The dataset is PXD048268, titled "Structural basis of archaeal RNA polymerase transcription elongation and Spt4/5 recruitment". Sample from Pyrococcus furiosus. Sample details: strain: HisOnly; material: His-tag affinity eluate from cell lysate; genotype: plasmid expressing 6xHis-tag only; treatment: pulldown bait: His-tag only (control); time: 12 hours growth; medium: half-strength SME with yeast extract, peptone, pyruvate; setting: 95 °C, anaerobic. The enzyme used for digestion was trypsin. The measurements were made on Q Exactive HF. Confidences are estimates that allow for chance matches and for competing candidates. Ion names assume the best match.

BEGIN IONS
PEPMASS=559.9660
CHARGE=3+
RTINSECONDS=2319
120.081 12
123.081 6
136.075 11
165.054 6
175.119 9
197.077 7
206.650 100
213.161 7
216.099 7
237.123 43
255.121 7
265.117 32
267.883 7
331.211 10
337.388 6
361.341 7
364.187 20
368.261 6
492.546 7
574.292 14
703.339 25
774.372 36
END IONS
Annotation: y1 +R at 175.119, y3 +GV at 331.211, y5 +NE at 574.292, y6 +E at 703.339, y7 +A at 774.372, b2 +TY at 265.117, b3 +V at 364.187, a2 at 237.123, VL internal at 213.161, SQ internal at 216.099, imm. Y at 136.075
Best candidate: TYVLLSQVAENEGVR 0.99
Mods: none; Formula: C73H120N20O25; Theoretical neutral mass: 1676.8733 Da; Precursor mass error: +1.7 ppm; Explained intensity: 56%; Bonds covered: 7 of 14; Protein: Rubrerythrin (PFDSM3638_00630, A0A5C0XNS4); Observed mass: 1676.876 Da; Order not shown by the fragments: T1-Y2, L4-V8, N11-E12, G13-V14